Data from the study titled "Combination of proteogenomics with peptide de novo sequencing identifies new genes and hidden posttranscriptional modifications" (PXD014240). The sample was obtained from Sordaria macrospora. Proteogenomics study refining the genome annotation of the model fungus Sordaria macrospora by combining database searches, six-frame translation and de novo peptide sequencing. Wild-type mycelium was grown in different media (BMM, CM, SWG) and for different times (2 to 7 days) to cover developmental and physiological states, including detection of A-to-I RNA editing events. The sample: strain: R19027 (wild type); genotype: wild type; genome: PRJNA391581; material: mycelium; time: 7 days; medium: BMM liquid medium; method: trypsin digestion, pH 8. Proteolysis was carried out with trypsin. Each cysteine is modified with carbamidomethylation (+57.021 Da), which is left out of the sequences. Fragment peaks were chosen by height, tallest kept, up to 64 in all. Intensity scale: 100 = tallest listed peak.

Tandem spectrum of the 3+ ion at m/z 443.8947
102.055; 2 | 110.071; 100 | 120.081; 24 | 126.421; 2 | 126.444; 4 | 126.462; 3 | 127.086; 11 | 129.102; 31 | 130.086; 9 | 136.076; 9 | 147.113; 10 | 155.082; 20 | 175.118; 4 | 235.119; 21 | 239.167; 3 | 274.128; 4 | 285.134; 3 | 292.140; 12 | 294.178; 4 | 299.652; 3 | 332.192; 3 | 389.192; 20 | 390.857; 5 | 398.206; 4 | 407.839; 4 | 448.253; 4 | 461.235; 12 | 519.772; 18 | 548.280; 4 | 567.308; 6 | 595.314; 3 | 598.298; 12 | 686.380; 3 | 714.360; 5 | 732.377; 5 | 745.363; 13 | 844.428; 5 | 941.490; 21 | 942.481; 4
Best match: HPGPPVFHEGQK - firm, 99%
PTMs: none
Chemical formula: C61H88N18O16
Theoretical neutral mass: 1328.6626 Da
Protein's organism: Sordaria macrospora
Neutral mass: 1328.662 Da
Interpreted peaks: 102.055 is immonium E, 110.071 is immonium H, 120.081 is immonium F, 127.086 is internal PG-CO, 129.102 is y1-H2O, 130.086 is y1-NH3, 147.113 is y1, 155.082 is internal PG, 235.119 is b2, 274.128 is b3-H2O, 285.134 is internal FH, 292.140 is b3, 299.652 is y5++, 332.192 is y3, 389.192 is b4, 398.206 is y11+++, 448.253 is internal PGPPV, 461.235 is y4, 519.772 is y9++, 548.280 is y10++, 567.308 is b6-H2O, 598.298 is y5, 714.360 is b7-H2O, 732.377 is b7, 745.363 is y6, 844.428 is y7, 941.490 is y8